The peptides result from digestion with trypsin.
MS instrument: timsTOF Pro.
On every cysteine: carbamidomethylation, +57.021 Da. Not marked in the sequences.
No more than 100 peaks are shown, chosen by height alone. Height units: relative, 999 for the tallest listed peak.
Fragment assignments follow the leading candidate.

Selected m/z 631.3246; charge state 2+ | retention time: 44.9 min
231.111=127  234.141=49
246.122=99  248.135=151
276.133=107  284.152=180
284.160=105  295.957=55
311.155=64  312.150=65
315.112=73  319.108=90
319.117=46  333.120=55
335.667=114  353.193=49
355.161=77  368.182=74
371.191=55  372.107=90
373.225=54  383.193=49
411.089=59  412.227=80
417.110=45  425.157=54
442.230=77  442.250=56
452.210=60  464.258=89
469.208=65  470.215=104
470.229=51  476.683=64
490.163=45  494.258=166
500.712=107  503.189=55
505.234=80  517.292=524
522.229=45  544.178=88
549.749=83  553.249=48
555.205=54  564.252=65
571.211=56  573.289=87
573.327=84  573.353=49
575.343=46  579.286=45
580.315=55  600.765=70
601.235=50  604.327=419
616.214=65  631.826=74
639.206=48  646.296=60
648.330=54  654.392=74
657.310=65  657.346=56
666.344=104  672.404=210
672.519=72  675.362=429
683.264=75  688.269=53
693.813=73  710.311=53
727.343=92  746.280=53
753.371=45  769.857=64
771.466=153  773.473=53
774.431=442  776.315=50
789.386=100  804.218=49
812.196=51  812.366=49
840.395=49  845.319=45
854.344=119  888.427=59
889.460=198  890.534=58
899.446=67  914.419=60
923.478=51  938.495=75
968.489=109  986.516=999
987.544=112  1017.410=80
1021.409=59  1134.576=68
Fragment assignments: y2 234.141, y5 517.292, y6 604.327, y7 675.362, y8 774.431, y9 889.460, y10 986.516, b2 276.133, y7-18 657.346, y10-18 968.489, b7-18 727.343, a2 248.135, internal SPV 284.160, internal SPVS 371.191, internal PDVA 383.193
Candidate: QFPDVASPVSSK
Match confidence: high, 99%
Close rivals: none close
PTMs: none | Chemical formula: C56H88N14O19 | Theoretical neutral mass: 1260.6350 Da | Precursor mass error: -0.3 ppm | Matched intensity: 38% | Bond coverage: 7 of 11 | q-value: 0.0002 | Protein: Vitamin D-binding protein (LOC113091267, A0A6P6NUH6) | Location: 321-332 | Neutral mass: 1260.635 Da